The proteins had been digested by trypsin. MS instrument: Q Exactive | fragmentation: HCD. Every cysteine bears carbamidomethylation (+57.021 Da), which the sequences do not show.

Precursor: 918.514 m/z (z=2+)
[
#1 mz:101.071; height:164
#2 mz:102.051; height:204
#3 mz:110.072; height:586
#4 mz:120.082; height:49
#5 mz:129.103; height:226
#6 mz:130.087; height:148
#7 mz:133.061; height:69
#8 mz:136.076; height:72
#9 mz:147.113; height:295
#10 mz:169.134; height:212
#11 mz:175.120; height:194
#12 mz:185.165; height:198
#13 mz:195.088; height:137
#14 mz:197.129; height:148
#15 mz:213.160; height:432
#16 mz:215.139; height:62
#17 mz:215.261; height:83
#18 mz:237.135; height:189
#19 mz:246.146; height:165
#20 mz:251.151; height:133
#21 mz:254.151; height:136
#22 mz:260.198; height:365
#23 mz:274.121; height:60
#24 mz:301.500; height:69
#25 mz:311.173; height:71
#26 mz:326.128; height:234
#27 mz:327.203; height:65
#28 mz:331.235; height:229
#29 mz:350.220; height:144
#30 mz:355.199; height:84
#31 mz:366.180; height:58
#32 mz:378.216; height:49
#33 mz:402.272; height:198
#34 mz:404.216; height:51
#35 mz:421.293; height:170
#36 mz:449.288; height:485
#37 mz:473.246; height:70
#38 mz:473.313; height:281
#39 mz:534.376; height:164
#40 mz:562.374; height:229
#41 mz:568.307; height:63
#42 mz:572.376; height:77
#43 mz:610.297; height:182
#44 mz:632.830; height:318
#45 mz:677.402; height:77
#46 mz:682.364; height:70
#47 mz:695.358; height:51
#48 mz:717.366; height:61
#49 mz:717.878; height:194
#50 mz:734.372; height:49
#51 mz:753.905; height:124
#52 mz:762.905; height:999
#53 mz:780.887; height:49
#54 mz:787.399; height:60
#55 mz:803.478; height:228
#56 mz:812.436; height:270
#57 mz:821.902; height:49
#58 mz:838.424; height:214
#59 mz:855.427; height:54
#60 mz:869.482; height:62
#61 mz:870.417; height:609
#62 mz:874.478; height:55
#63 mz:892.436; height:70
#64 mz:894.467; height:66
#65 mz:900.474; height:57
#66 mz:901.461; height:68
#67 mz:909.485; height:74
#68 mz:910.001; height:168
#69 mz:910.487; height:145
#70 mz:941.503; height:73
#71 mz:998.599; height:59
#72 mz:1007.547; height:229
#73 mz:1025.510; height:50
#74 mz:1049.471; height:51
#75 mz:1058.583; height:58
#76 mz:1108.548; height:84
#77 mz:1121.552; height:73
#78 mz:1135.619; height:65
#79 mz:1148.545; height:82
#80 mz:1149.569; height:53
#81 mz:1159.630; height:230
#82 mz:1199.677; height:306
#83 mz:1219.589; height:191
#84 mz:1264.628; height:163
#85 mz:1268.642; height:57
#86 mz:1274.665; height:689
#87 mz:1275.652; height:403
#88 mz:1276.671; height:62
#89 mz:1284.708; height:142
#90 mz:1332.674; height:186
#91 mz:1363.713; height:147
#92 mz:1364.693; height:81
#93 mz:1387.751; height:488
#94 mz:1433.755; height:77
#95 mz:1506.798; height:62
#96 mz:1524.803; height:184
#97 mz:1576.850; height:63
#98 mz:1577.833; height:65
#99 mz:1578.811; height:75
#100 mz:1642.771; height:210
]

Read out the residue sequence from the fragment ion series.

Precursor (2+) at m/z 918.514: neutral mass 1835.013 Da.

y series from the C-terminal end, starting value H2O + H+ (19.018):
y1 147.113: +128.095 = K
y2 260.198: +113.085 = L/I
y3 331.235: +71.037 = A
y4 402.272: +71.037 = A
y5 473.313: +71.041 = A
y6 572.376: +99.063 = V
y 1058.583: +486.207 = a stretch of undetermined residues
y 1159.630: +101.047 = T
y 1274.665: +115.035 = D
y 1387.751: +113.086 = L/I
y 1524.803: +137.052 = H
From: last y ion; to: whole peptide (MH+); difference: 311.22 = a stretch of undetermined residues

b series, read from the N-terminus, beginning at a proton (1.007):
b2 213.160: +212.153 = perhaps L/I + V (order unknown)
b4 449.288: +236.128 = perhaps H + V (order unknown)
b5 562.374: +113.086 = L/I
b6 677.402: +115.028 = D
b 1007.547: +330.145 = a stretch of undetermined residues
b 1135.619: +128.072 = Q
b 1363.713: +228.094 = perhaps D + L/I, or E + V, or M + P, or N + N (order unknown)

Given the precursor mass, the b ion at 213.160 and the y ion at 1524.803 break bonds that are 99.06 apart: V
Given the precursor mass, the b ion at 1007.547 and the y ion at 1058.583 break bonds that are 229.10 apart: perhaps Q + T (order unknown)
Given the precursor mass, the b ion at 1135.619 and the y ion at 572.376 break bonds that are 129.03 apart: E

From these steps alone: <212.153>VHLDT<229.10>QEVAAALK. Any L could be I.

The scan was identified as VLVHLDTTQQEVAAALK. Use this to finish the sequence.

The gap of 212.153 is VL, calculated 212.152.
The gap of 229.10 is TQ, calculated 229.106.
The peptide's calculated mass is 1835.015 Da.

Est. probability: 99%
Matched peaks:
147.113,y1
260.198,y2
331.235,y3
402.272,y4
473.313,y5
572.376,y6
1058.583,y10
1159.630,y11
1274.665,y12
1387.751,y13
1524.803,y14
762.905,y14(2+)
812.436,y15(2+)
213.160,b2
449.288,b4
562.374,b5
677.402,b6
1007.547,b9
1135.619,b10
568.307,b10(2+)
1264.628,b11
632.830,b11(2+)
1363.713,b12
682.364,b12(2+)
717.878,b13(2+)
1576.850,b15
129.103,y1-H2O
130.087,y1-NH3
1506.798,y14-H2O
753.905,y14-H2O(2+)
185.165,a2
421.293,a4
534.376,a5
910.001,precursor-NH3(2+)
237.135,internal-VH
251.151,internal-HL
327.203,internal-AAAL
350.220,internal-LVH
366.180,internal-HLD
101.071,Q immonium
110.072,H immonium